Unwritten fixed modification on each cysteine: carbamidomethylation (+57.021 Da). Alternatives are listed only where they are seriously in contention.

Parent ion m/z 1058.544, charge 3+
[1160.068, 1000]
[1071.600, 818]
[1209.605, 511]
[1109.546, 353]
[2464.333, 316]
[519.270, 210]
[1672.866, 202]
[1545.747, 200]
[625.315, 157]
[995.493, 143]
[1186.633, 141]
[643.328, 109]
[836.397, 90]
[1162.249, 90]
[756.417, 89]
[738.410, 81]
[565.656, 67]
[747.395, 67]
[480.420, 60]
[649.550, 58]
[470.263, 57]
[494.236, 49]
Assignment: SIIEEALVTVEGFNGGEEIDPVKLDGTWR, 0.90
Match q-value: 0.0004
Precursor neutral mass: 3172.610 Da
Stretches of unproven order: S1-A6, V10-E11, G12-I19, P21-D25, G26-R29
Fragment matches: y21++ (1160.068), y9 (1071.600), y22++ (1209.605), y20++ (1109.546), y4 (519.270), y18++ (995.493), y10 (1186.633), b6 (643.328), b7 (756.417), b7-H2O (738.410)

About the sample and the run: organism=Arabidopsis thaliana. Conditions of this sample: strain: Col-0; time: 2.5 weeks growth; medium: soil, 16 hour photoperiod. The proteins had been digested by trypsin. The data come from Q Exactive.